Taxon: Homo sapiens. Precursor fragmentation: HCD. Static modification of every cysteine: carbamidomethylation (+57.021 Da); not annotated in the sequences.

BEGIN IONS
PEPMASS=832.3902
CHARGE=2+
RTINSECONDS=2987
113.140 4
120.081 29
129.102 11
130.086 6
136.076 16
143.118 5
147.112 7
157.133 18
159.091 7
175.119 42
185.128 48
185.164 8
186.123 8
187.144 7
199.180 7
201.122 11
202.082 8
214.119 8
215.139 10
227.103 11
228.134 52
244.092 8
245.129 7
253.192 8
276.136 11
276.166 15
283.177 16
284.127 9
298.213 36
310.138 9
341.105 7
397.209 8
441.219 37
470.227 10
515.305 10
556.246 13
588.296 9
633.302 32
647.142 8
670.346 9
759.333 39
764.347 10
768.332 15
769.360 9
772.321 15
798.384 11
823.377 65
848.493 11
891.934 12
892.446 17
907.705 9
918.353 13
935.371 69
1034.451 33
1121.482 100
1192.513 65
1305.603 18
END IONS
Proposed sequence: GLGMLASVYTDDHER, 99%
Modified residues: none
Molecular formula: C70H110N20O25S
Mass error: -0.8 ppm
Share of listed intensity explained: 50%
Bonds covered: 9 of 14
Protein: Chromaffin granule amine transporter (SLC18A1, P54219)
Protein's organism: Homo sapiens
Precursor neutral mass: 1662.766 Da
Peaks accounted for: 136.076 imm. Y, 143.118 a2, 157.133 int LA-28, 175.119 y1, 185.128 int LA, 228.134 b3, 245.129 int ML, 441.219 y3, 556.246 y4, 772.321 y6, 823.377 precursor-18^2+, 918.353 y7-17, 1034.451 y8, 1121.482 y9, 1192.513 y10, 1305.603 y11